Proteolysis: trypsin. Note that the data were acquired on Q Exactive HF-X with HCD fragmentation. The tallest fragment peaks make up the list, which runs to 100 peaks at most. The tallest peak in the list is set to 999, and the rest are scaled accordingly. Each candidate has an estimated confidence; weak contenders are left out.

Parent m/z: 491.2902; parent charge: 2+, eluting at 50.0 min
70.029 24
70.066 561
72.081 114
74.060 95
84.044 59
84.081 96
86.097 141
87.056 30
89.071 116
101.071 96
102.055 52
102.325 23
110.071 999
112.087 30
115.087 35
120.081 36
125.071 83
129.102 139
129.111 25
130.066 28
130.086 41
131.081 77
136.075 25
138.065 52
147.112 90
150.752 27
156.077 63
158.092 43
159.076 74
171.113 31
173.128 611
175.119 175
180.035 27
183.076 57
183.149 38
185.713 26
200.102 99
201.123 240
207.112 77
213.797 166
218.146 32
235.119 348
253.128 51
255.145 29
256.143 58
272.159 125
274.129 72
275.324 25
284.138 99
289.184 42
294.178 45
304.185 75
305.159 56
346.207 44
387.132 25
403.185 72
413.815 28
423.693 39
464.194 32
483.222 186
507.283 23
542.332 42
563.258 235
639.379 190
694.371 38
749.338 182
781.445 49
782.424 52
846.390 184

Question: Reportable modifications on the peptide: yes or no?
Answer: No modification to report.

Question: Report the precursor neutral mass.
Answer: Taking the proton mass 1.00728 off the m/z and then multiplying by 2 gives 980.566 Da.

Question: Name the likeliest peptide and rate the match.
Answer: TVAAPPVAAGK
Certainty: high

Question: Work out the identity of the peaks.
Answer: {"immonium P": 70.07, "immonium V": 72.08, "a1": 74.06, "immonium K-NH3": 84.08, "y1-H2O": 129.10, "y1-NH3": 130.09, "y1": 147.11, "a2": 173.13, "int AAG": 200.10, "b2": 201.12, "b3": 272.16, "int PPV": 294.18, "y4": 346.21, "y6": 542.33, "y7": 639.38, "y9": 781.45}
Further peaks fit a co-eluting peptide: HPWVC[Carboxymethyl]QR [z=2] - y1 175.12, b2 235.12, y3 464.19, y4 563.26, y5 749.34, y6 846.39